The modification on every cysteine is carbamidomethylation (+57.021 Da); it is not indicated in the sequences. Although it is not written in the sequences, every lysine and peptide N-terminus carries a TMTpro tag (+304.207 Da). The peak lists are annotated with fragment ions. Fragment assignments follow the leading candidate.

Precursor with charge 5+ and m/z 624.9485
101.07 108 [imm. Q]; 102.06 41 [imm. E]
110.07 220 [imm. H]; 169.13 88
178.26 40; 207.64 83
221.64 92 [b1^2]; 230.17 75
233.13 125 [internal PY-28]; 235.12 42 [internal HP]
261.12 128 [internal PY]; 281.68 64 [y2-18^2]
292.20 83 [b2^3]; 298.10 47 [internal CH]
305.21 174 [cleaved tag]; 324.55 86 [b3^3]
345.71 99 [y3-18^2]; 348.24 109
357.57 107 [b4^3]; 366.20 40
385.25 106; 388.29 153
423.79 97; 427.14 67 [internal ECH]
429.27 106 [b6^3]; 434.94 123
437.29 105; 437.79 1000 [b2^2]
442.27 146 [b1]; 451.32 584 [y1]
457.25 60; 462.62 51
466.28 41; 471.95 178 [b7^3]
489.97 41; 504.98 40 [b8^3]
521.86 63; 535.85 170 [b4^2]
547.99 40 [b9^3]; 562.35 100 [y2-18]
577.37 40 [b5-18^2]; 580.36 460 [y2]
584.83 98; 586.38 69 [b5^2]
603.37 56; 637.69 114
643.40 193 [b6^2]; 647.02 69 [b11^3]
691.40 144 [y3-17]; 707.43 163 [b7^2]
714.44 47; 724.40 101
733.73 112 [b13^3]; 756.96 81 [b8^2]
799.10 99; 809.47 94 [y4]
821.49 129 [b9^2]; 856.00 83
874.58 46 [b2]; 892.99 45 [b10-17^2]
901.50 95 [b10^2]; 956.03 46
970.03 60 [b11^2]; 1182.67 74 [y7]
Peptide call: HKPVTNQVECHPYLTQEK
P(correct): 0.99
Other candidates: n/a
Modified residues: only the fixed ones; Error: +1.7 ppm; Cleavages seen: 15 of 17; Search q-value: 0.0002; Measured neutral mass: 3119.706 Da

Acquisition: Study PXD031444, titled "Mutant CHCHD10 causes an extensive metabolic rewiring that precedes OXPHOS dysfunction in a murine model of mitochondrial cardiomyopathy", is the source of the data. This one is from Mus musculus. The sample: material: heart. The proteins were cleaved with trypsin. Instrument used: Orbitrap Fusion Lumos. Fragmentation used: HCD.